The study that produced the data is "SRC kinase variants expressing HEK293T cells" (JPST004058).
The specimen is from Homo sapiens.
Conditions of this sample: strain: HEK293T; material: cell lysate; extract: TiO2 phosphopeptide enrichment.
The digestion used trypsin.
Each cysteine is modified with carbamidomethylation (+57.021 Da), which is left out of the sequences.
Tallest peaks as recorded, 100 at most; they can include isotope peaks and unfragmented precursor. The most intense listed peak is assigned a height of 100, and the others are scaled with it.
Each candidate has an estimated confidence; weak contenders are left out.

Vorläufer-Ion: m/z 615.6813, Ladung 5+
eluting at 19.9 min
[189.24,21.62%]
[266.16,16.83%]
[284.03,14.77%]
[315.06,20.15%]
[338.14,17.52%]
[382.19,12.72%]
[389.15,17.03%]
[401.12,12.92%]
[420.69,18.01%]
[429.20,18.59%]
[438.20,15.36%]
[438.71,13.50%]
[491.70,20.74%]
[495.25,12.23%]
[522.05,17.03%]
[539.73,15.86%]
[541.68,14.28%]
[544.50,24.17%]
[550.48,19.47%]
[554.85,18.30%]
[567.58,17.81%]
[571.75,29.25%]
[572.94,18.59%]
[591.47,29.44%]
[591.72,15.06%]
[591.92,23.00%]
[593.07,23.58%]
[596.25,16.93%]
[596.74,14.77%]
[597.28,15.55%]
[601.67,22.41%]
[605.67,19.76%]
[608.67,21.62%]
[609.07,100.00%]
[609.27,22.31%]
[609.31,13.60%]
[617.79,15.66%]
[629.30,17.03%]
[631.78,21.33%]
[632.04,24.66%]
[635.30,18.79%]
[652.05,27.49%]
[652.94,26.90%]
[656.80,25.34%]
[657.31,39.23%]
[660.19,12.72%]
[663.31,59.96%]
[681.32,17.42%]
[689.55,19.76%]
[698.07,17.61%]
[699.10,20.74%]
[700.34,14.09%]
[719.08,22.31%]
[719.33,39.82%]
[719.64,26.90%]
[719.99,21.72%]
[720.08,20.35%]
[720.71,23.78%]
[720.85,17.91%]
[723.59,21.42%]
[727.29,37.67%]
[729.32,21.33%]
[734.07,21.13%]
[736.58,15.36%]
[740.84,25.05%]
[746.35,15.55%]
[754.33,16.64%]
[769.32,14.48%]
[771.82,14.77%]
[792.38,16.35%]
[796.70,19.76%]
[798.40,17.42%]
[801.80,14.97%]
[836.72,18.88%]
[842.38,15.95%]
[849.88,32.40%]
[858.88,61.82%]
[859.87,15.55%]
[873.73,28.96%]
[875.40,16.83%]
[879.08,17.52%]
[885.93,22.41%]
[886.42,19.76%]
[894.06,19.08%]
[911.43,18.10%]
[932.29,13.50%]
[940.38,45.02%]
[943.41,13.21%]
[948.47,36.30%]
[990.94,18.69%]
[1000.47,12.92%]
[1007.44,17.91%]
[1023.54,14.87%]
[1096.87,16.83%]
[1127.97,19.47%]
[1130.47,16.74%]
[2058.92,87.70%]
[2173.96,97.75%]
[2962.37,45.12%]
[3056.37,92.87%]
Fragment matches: 266.16: y2-H2O+, 382.19: y6++, 596.25: y9++, 596.74: y9++ M+1, 663.31: y17+++, 746.35: y6-NH3+, 849.88: y14-NH3++, 948.47: y8+, 2058.92: y18+, 2173.96: y19+
Top hit: NSSYVHGGVDASGKPQEAVY[Phospho]GQNDIHHK - low, 40%; else NSSY[Phospho]VHGGVDASGKPQEAVYGQNDIHHK - very low, 10%
The fragments leave the site open.
Neutral mass: 3073.370 Da